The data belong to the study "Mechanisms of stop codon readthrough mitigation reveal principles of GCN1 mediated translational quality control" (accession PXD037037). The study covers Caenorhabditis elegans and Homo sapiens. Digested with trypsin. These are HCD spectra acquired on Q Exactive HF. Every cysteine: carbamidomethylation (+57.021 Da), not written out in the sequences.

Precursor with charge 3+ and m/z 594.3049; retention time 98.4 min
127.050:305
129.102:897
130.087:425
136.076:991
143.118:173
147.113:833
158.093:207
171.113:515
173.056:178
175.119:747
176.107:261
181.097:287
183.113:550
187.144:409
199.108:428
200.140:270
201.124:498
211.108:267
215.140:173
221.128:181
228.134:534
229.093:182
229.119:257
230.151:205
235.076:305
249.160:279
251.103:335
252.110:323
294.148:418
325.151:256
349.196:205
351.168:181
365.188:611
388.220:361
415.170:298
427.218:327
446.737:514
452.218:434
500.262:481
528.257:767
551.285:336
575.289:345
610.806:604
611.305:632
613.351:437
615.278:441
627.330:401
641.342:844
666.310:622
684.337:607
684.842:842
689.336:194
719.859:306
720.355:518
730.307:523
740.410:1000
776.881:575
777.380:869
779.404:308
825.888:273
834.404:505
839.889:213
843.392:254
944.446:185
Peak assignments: {"y1 +K": 147.113, "y2 +M[Oxidation]": 294.148, "y3 +A": 365.188, "y4 +S": 452.218, "y5 +Y": 615.278, "y6 +D": 730.307, "y7 +I": 843.392, "y8 +T": 944.446, "y11++ +LVP": 627.330, "y14++ +YNH": 834.404, "b4": 528.257, "b5 +L": 641.342, "b6 +V": 740.410, "y1-H2O": 129.102, "y1-NH3": 130.087, "y2-CH4SO": 230.151, "y4-CH4SO": 388.220, "y5-CH4SO": 551.285, "y6-CH4SO": 666.310, "y14-NH3++": 825.888, "a2": 249.160, "a4": 500.262, "internal-YNH": 415.170, "internal-PTID": 427.218, "Y immonium": 136.076}
Rank 1: IYNHLVPTIDYSAM[Oxidation]K (confidence 0.98)
Formula: C81H125N19O24S
Error: +3.5 ppm
Backbone bonds with an ion: 12 of 14